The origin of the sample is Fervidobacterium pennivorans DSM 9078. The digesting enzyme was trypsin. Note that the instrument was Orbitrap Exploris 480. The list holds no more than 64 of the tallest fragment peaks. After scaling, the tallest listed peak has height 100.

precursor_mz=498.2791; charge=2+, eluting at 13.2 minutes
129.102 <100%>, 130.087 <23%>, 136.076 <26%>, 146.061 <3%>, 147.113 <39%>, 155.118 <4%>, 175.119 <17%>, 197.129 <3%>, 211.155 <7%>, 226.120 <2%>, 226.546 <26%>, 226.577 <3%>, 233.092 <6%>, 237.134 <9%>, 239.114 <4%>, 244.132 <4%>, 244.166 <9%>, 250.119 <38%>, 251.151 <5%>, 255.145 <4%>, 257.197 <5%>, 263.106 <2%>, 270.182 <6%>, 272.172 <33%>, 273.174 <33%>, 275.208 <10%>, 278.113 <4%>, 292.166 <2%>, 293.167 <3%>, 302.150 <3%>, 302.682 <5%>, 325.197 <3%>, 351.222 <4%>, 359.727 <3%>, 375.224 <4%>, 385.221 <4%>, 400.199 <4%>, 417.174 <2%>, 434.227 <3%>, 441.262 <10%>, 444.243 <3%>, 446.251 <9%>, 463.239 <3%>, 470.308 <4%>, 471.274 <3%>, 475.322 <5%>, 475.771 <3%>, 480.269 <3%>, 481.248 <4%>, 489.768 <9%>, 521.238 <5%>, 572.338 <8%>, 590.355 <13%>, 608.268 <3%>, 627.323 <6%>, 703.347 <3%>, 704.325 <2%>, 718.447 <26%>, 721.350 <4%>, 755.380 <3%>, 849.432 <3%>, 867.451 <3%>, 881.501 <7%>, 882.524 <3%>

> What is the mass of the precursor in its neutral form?
Multiplying (m/z − 1.00728) by 2 gives a neutral mass of 994.544 Da.

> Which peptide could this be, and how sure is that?
NYKDSIKK
Est. probability: 0.99

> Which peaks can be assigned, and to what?
129.102 = y1-H2O, 130.087 = y1-NH3, 136.076 = imm. Y, 147.113 = y1, 250.119 = a2, 257.197 = y2-H2O, 275.208 = y2, 278.113 = b2, 359.727 = y6²⁺, 441.262 = y7²⁺, 444.243 = internal KDSI, 475.322 = y4, 489.768 = p-NH3²⁺, 521.238 = b4, 572.338 = y5-H2O, 590.355 = y5, 608.268 = b5, 703.347 = b6-H2O, 704.325 = b6-NH3, 718.447 = y6, 721.350 = b6, 881.501 = y7

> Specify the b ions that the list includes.
b2, b4, b5 and b6.